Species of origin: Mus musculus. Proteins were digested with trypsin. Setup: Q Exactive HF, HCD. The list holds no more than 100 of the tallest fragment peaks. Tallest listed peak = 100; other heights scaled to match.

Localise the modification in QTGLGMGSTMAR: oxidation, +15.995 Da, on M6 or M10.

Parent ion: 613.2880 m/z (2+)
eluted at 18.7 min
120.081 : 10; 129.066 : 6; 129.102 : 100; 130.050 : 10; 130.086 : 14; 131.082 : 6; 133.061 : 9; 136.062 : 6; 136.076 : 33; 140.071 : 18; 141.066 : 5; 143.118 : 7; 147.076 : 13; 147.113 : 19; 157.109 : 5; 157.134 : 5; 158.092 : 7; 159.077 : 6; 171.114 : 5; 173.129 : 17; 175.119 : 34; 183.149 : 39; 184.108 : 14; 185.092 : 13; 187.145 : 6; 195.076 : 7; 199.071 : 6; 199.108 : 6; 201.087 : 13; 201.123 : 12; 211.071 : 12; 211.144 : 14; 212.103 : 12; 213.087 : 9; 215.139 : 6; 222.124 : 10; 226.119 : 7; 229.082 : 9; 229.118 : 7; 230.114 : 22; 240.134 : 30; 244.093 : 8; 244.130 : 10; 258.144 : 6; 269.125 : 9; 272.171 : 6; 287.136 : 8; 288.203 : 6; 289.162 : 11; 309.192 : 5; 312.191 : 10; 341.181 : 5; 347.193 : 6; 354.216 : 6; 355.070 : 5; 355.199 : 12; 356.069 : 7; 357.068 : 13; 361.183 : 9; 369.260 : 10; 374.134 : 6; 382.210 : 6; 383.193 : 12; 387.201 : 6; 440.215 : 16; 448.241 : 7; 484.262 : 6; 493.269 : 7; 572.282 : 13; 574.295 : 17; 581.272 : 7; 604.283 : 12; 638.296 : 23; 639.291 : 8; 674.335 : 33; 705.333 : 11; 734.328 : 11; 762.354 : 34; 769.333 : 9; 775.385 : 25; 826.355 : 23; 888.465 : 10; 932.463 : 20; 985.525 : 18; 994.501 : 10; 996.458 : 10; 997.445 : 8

Localized to M10: QTGLGMGSTM[Oxidation]AR. On the basis of y_5 at 581.272 and y_6 at 638.296, the site that fits is M10, not M6.

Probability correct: 0.99
Identified fragments: 157.109 = y_1-18, 158.092 = y_1-17, 175.119 = y_1, 212.103 = b_2-18, 213.087 = b_2-17, 230.114 = b_2, 269.125 = b_3-18, 287.136 = b_3, 382.210 = b_4-18, 383.193 = b_4-17, 440.215 = b_5-17, 574.295 = y_6-64, 581.272 = y_5, 604.283 = prec-18^2+, 638.296 = y_6, 705.333 = y_7-64, 762.354 = y_8-64, 769.333 = y_7, 826.355 = y_8, 932.463 = y_10-64, 996.458 = y_10